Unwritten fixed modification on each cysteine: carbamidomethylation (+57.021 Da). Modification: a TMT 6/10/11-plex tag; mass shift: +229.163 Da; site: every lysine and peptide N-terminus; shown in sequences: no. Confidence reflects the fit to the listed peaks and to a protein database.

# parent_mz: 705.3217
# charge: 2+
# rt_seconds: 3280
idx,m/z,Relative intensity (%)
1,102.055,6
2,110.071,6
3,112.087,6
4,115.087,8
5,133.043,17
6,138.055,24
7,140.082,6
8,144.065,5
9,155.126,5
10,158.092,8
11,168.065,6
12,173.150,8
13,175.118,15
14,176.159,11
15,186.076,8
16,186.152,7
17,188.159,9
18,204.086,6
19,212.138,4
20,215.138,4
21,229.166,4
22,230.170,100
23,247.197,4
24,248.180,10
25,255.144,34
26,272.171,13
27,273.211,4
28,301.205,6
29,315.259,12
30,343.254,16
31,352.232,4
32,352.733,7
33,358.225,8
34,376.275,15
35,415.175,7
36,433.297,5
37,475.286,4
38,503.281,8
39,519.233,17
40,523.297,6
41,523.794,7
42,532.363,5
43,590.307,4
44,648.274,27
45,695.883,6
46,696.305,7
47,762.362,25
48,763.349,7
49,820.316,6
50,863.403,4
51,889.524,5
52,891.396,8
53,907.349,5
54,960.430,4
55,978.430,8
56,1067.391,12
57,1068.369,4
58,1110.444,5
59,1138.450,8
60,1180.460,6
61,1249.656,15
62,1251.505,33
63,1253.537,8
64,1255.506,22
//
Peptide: LCSGDESCPR (prob. 99%)
Precursor error: +0.7 ppm
Measured neutral mass: 1408.629 Da
Termini: one end was not made by the enzyme
Order taken from the database: G4-D5
Fragment assignments: y1 +R = 175.12, y2 +P = 272.17, y4 +SC = 519.23, y5 +E = 648.27, y7 +GD = 820.32, y8 +S = 907.35, y9 +C = 1067.39, b1 +L = 343.25, b2 +C = 503.28, b3 +S = 590.31, b5 +GD = 762.36, b6 +E = 891.40, b7 +S = 978.43, b8 +C = 1138.45, y1-17 = 158.09, y2-17 = 255.14, y3-17 = 415.18, b7-18 = 960.43, a1 = 315.26, a2 = 475.29, a6 = 863.40, prec-18^2 = 696.31, immonium E = 102.06, immonium R-17 = 112.09, immonium C(cam) = 133.04, whole tag = 230.17

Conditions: The sample was sourced from Equus caballus. Experimental condition: material: saliva; mixed conditions: acute abdominal disease and healthy horses with pooled internal standard. Peptides were produced with trypsin as the protease. Mass spectrometer used: Q Exactive Plus.